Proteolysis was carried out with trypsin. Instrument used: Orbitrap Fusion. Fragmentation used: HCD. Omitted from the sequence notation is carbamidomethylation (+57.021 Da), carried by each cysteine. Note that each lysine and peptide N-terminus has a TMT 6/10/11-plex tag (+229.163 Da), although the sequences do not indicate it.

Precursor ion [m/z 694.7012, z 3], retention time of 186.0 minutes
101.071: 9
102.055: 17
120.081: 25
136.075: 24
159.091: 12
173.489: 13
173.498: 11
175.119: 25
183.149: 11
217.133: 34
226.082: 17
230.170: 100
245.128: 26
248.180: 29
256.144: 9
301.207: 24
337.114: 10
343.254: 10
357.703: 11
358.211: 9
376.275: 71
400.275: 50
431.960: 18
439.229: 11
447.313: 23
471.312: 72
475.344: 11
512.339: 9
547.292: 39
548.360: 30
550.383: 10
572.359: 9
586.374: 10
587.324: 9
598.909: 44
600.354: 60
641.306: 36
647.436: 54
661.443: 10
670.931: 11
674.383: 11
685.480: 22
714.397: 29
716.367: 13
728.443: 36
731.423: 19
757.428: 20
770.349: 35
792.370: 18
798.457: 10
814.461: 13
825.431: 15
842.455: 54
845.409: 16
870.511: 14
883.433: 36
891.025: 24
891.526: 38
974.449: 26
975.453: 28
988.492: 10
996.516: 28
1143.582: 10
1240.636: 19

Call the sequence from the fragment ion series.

From precursor m/z 694.7012 and charge 3+, the neutral mass comes to 2081.082 Da.

In the y series, reading runs from the C-terminus and begins at water plus a proton (19.018):
y1 175.119: +156.101 = R
y3 439.229: +264.110 = a gap (could be T + Y, in either order)
y5 641.306: +202.077 = a gap (could be A + M, or D + S, or T + T, in either order)
y6 770.349: +129.043 = E
y7 883.433: +113.084 = L/I
y8 996.516: +113.083 = L/I
y9 1143.582: +147.066 = F
y10 1240.636: +97.054 = P
MH+ - last y ion: 841.45 = a gap, left open

From a start of one proton (1.007), the b ions read from the N-terminal end:
b1 301.207: +300.200 = A with the terminal +229.16
b2 400.275: +99.068 = V
b3 471.312: +71.037 = A
b4 600.354: +129.042 = E
b5 714.397: +114.043 = N
b6 842.455: +128.058 = Q

These steps get as far as AVAENQPFLLE<202.077><264.110>R, leaving the gaps open. L is written for L/I.

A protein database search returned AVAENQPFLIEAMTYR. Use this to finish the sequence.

202.077: AM, 202.078 by calculation
264.110: TY, 264.111 by calculation
Calculated mass 2081.082 Da; observed 2081.082 Da.

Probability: 99%
Ions assigned: imm(Q) at 101.071, imm(E) at 102.055, imm(F) at 120.081, imm(Y) at 136.075, y_1 at 175.119, intact tag at 230.170, b_1 at 301.207, int. PFL at 358.211, b_2 at 400.275, y_3 at 439.229, b_3 at 471.312, a_4 at 572.359, b_4 at 600.354, y_5 at 641.306, b_5 at 714.397, y_6 at 770.349, a_6 at 814.461, b_6-NH3 at 825.431, b_6 at 842.455, y_7 at 883.433, y_8 at 996.516, y_9 at 1143.582, y_10 at 1240.636
Another precursor seems to contribute: LEDEEEMNAELTAK, charge 3, m/z 694.02; its peaks: y_1 at 376.275, y_2 at 447.313, y_3 at 548.360, b_3 at 587.324, y_4 at 661.443, b_4 at 716.367, b_5 at 845.409, b_6 at 974.449